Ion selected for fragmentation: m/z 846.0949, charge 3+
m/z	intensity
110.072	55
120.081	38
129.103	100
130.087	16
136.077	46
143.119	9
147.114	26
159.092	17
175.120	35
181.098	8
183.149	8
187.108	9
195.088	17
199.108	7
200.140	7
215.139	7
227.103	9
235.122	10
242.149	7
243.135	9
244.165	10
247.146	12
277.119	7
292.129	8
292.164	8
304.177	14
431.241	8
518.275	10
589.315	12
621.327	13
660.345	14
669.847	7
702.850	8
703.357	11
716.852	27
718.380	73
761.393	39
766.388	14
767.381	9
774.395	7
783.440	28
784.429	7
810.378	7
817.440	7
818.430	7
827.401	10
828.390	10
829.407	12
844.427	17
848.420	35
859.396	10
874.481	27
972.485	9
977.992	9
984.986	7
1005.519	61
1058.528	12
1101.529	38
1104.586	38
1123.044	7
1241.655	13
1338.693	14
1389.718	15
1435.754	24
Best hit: KYYQFELEPPHVMITATAAGNR
Estimated probability: 99%
Alternative assignments: none found
Calculated mass: 2535.2580 Da
Error: +1.9 ppm
Matched intensity: 58%
Bonds covered: 12 of 21
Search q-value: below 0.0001
Measured neutral mass: 2535.263 Da
Annotated peaks: imm H at 110.072, imm F at 120.081, imm Y at 136.077, y1 at 175.120, int(EP-28) at 199.108, int(IT) at 215.139, int(EP) at 227.103, int(PH) at 235.122, int(EL) at 243.135, int(FE) at 277.119, int(YQ) at 292.129, b2 at 292.164, int(PPHV) at 431.241, y12^2+ at 621.327, y7 at 660.345, y13^2+ at 669.847, b11^2+ at 716.852, y14^2+ at 718.380, y8 at 761.393, b12^2+ at 766.388, y15-17^2+ at 774.395, b6 at 859.396, y9 at 874.481, b7 at 972.485, y10 at 1005.519, b8 at 1101.529, y11 at 1104.586, y12 at 1241.655, y13 at 1338.693, y14 at 1435.754

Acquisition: Peptides were generated by digestion with trypsin. The method of fragmentation was HCD.